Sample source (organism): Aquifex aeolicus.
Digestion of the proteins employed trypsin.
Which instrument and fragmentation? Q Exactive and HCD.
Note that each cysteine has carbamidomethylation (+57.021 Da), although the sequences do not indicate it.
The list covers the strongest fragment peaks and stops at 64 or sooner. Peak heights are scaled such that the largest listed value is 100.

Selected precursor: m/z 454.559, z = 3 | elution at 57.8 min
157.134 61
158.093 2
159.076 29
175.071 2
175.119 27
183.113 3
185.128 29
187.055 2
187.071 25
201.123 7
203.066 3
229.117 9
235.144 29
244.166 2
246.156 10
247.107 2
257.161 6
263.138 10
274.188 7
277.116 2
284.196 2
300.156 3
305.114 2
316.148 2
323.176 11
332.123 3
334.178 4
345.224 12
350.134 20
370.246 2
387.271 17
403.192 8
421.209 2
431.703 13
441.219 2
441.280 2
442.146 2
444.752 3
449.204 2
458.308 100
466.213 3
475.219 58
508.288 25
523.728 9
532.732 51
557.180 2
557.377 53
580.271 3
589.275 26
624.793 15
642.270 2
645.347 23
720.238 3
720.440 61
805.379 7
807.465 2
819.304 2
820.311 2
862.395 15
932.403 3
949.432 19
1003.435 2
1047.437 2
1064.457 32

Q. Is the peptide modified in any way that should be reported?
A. Negative.

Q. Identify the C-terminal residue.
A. Arginine, R.

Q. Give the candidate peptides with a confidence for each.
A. LAIDSGCHYVAR
Probability: 99%

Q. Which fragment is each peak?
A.
  157.134 a2
  158.093 y1-NH3
  175.071 int. DS-CO
  175.119 y1
  185.128 b2
  201.123 int. ID-CO
  203.066 int. DS
  229.117 int. ID
  235.144 int. YV-CO
  246.156 y2
  263.138 int. YV
  300.156 int. AID
  316.148 int. IDS
  323.176 y5++
  334.178 int. YVA
  345.224 y3
  403.192 y6++
  431.703 y7++
  466.213 y8-H2O++
  475.219 y8++
  508.288 y4
  523.728 y9-H2O++
  532.732 y9++
  580.271 y10-H2O++
  589.275 y10++
  624.793 y11++
  645.347 y5
  805.379 y6
  862.395 y7
  932.403 y8-NH3
  949.432 y8
  1047.437 y9-NH3
  1064.457 y9